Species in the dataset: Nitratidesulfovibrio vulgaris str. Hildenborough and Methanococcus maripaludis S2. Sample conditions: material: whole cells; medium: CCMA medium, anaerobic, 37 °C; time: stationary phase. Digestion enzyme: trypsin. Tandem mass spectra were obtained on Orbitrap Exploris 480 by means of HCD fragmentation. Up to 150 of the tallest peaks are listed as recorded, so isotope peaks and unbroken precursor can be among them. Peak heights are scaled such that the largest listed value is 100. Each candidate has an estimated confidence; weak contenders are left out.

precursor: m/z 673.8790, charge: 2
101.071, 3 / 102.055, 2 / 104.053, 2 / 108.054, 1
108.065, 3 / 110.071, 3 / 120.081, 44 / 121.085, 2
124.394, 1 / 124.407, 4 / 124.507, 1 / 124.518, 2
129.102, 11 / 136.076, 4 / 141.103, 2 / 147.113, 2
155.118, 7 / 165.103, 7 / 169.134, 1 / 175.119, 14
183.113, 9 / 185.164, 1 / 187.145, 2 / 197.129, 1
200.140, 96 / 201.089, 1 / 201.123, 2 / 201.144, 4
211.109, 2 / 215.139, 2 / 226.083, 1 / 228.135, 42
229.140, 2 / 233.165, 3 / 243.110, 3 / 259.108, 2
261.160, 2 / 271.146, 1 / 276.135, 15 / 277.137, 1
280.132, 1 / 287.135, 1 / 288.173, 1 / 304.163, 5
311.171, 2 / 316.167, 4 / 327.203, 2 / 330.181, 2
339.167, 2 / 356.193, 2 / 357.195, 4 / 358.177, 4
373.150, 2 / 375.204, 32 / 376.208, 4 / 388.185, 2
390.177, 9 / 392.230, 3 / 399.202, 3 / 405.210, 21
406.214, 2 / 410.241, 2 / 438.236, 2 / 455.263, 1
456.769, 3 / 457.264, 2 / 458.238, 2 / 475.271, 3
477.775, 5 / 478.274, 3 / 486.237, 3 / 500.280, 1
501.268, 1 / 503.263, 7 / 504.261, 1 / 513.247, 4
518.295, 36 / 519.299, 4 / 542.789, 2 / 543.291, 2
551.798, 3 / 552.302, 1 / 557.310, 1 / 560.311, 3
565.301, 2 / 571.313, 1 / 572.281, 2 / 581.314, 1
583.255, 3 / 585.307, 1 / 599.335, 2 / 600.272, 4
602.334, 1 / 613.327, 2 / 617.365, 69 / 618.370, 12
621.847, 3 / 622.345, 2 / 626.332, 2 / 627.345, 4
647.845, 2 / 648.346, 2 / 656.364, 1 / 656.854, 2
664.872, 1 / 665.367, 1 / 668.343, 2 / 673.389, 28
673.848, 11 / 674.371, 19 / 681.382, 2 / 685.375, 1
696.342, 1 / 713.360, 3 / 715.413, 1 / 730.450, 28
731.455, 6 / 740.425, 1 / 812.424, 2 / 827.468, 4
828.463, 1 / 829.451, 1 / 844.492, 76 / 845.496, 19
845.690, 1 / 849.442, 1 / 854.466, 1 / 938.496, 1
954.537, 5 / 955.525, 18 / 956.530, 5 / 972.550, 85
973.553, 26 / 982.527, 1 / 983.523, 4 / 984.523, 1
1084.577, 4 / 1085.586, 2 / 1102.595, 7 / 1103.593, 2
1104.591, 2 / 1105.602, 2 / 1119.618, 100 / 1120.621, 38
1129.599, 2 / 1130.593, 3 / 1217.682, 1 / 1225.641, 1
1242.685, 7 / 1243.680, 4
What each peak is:
175.12  y1
304.16  y2
405.21  y3
518.30  y4
617.37  y5
730.45  y6
844.49  y7
972.55  y8
1119.62  y9
560.31  y9^2
228.14  b2
375.20  b3
503.26  b4
287.14  y2-17
388.19  y3-17
500.28  y4-18
501.27  y4-17
827.47  y7-17
954.54  y8-18
955.53  y8-17
477.78  y8-18^2
1102.60  y9-17
551.80  y9-17^2
211.11  b2-17
357.20  b3-18
358.18  b3-17
486.24  b4-17
713.36  b6-17
200.14  a2
475.27  a4
664.87  parent-18^2
187.15  int LT-28
197.13  int LT-18
215.14  int LT
233.17  int LF-28
243.11  int QN
261.16  int LF
276.14  int FQ
327.20  int NIV
356.19  int QNI
390.18  int FQN
455.26  int QNIV
101.07  Imm-Q
102.06  Imm-E
120.08  Imm-F
121.09  Imm-F+i
201.14  a2+i
229.14  b2+i
277.14  int FQ+i
376.21  b3+i
406.21  y3+i
478.27  y8-18^2+i
519.30  y4+i
552.30  y9-17^2+i
618.37  y5+i
665.37  parent-18^2+i
731.46  y6+i
845.50  y7+i
956.53  y8-17+i
973.55  y8+i
1103.59  y9-17+i
1104.59  y9-17+2i
1105.60  y9-17+3i
1120.62  y9+i
Sequence: NLFQNIVLTER 0.99
Formula: C60H99N17O18
Mass error: +6.0 ppm
Matched intensity: 78%
Bond coverage: 9 of 10
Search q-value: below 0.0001
Protein: Carbon monoxide-induced hydrogenase CooH, putative (DVU_2291, Q729Q8)
Protein positions: 59-69
Protein's organism: Nitratidesulfovibrio vulgaris
Neutral mass: 1345.743 Da
Order not fixed by the main ion series: N1-L2